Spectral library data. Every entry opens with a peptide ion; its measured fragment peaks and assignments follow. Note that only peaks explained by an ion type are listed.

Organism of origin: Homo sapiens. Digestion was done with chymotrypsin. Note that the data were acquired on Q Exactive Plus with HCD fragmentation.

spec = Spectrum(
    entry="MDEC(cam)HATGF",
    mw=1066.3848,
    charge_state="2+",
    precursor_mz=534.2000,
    mz=[102.055, 104.053, 110.071, 120.081, 166.086, 219.079, 223.107, 247.075, 427.138, 470.183, 498.177, 514.242, 532.253, 542.166, 645.212, 673.205, 692.273, 744.239, 803.310, 821.321, 827.281, 845.288, 902.298, 918.340, 936.347],
    int=[18, 100, 59, 99, 81, 26, 42, 37, 9, 5, 11, 6, 11, 14, 6, 8, 11, 16, 10, 14, 5, 9, 9, 13, 39],
    ion=["immonium E", "immonium M", "immonium H", "immonium F", "y1", "a2", "y2", "b2", "int EC(cam)H", "int C(cam)HAT", "int EC(cam)HA", "y5-H2O", "y5", "int DEC(cam)H", "a5", "b5", "y6", "b6", "y7-H2O", "y7", "b7-H2O", "b7", "b8", "y8-H2O", "y8"]
)
Reliability: very strong

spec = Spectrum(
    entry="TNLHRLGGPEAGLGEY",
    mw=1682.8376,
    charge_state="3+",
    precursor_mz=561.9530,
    mz=[102.055, 110.071, 136.076, 143.117, 159.076, 171.113, 182.081, 187.071, 199.071, 200.139, 216.098, 227.102, 228.133, 293.112, 298.139, 300.155, 329.181, 350.134, 355.161, 425.237, 466.241, 473.762, 525.267, 529.278, 538.286, 564.797, 573.804, 593.310, 593.806, 602.315, 622.340, 649.849, 658.857, 678.356, 678.854, 687.367, 735.425, 742.879, 751.887, 792.453, 832.445, 849.468, 1075.565, 1203.624],
    int=[17, 9, 60, 3, 7, 4, 100, 21, 2, 7, 18, 2, 4, 20, 4, 2, 4, 5, 3, 5, 5, 3, 2, 2, 22, 3, 25, 7, 9, 91, 8, 2, 17, 3, 4, 36, 5, 4, 14, 4, 2, 8, 5, 11],
    ion=["immonium E", "immonium H", "immonium Y", "int LG-CO", "int GE-CO", "int LG", "y1", "int GE", "b2-NH3", "int NL-CO", "b2", "int PE", "int NL", "y2-H2O", "int PEA", "int LGE", "b3", "y3-H2O", "int GPEA", "b8^2+", "b4", "b9^2+", "int PEAGLG", "b10-H2O^2+", "b10^2+", "b11-H2O^2+", "b11^2+", "b12-H2O^2+", "b12-NH3^2+", "b12^2+", "b5", "b13-H2O^2+", "b13^2+", "b14-H2O^2+", "b14-NH3^2+", "b14^2+", "b6", "b15-H2O^2+", "b15^2+", "b7", "b8-NH3", "b8", "b10", "b12"]
)
Reliability: very strong

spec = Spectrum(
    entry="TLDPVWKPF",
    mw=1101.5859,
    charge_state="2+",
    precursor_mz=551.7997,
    mz=[120.081, 159.091, 185.092, 187.144, 197.128, 201.123, 213.086, 215.139, 226.155, 229.118, 263.139, 286.154, 312.155, 315.181, 330.165, 338.693, 383.207, 387.221, 391.234, 414.250, 427.217, 444.739, 498.234, 511.302, 577.313, 676.385, 773.432, 888.458],
    int=[3, 8, 4, 100, 10, 7, 4, 26, 2, 5, 17, 4, 19, 37, 15, 1, 12, 17, 11, 2, 2, 2, 10, 12, 10, 3, 13, 5],
    ion=["immonium F", "immonium W", "int DP-CO", "a2", "b2-H2O", "int LD-CO", "int DP", "b2", "int KP", "int LD", "y2", "int VW", "b3-H2O", "int WK", "b3", "y5^2+", "int PVW", "y6^2+", "y3", "int VWK", "b4", "y7^2+", "int DPVW", "int PVWK", "y4", "y5", "y6", "y7"]
)
Reliability: very strong

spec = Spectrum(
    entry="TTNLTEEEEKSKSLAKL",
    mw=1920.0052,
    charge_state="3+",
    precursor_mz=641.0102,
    mz=[102.055, 132.102, 175.108, 183.113, 185.092, 200.139, 201.123, 203.103, 216.098, 228.134, 231.096, 243.170, 259.092, 260.197, 299.135, 311.171, 317.146, 329.182, 331.234, 360.139, 402.233, 430.230, 531.349, 631.354, 635.002, 659.446, 686.869, 695.875, 737.394, 793.936, 794.420, 802.940, 850.957, 851.454, 859.961, 874.580, 901.972, 910.487, 1132.662, 1261.695, 1390.744, 1491.796],
    int=[11, 8, 97, 7, 22, 58, 5, 75, 15, 24, 12, 5, 6, 39, 20, 7, 27, 10, 15, 5, 7, 9, 11, 13, 8, 6, 10, 21, 23, 9, 27, 39, 11, 25, 100, 9, 7, 15, 7, 8, 6, 8],
    ion=["immonium E", "y1", "a2", "int SL-H2O", "b2-H2O", "int AK", "int SL", "b2", "int TN", "int NL", "int TE", "y2-NH3", "int EE", "y2", "b3-H2O", "int TNL-H2O", "b3", "int TNL", "y3", "int TEE", "a4", "b4", "y5", "y11^2+", "p-H2O^3+", "y6", "y12-H2O^2+", "y12^2+", "y13-H2O^2+", "y14-H2O^2+", "y14-NH3^2+", "y14^2+", "y15-H2O^2+", "y15-NH3^2+", "y15^2+", "y8", "y16-NH3^2+", "y16^2+", "y10", "y11", "y12", "y13"]
)
Reliability: very strong

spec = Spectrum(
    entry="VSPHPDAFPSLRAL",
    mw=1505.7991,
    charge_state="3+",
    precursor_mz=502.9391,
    mz=[110.071, 120.081, 132.102, 157.097, 159.112, 173.128, 185.093, 187.107, 201.122, 207.124, 213.087, 235.119, 284.123, 304.138, 322.151, 328.707, 359.240, 393.224, 421.219, 431.193, 447.198, 454.277, 472.324, 518.233, 559.355, 603.327, 603.820, 612.330, 633.292, 638.398, 656.408, 665.301, 686.324, 704.334, 803.472, 833.387, 851.404, 874.521, 1086.591],
    int=[9, 100, 12, 4, 16, 9, 5, 11, 5, 9, 4, 34, 6, 4, 5, 46, 3, 3, 9, 2, 3, 3, 9, 9, 46, 5, 3, 7, 4, 8, 85, 4, 3, 29, 2, 3, 11, 4, 22],
    ion=["immonium H", "immonium F", "y1", "int SP-CO", "a2", "int SL-CO", "int SP", "b2", "int SL", "int PH-CO", "int PD", "int PH", "int PDA", "int SPH-H2O", "int SPH", "y6^2+", "y3", "a4", "b4", "int PDAF", "int PHPD", "int PSLR", "y4", "int PHPDA", "y5", "y11-H2O^2+", "y11-NH3^2+", "y11^2+", "b6", "y6-H2O", "y6", "int PHPDAF", "b7-H2O", "b7", "y7", "b8-H2O", "b8", "y8", "y10"]
)
Reliability: very strong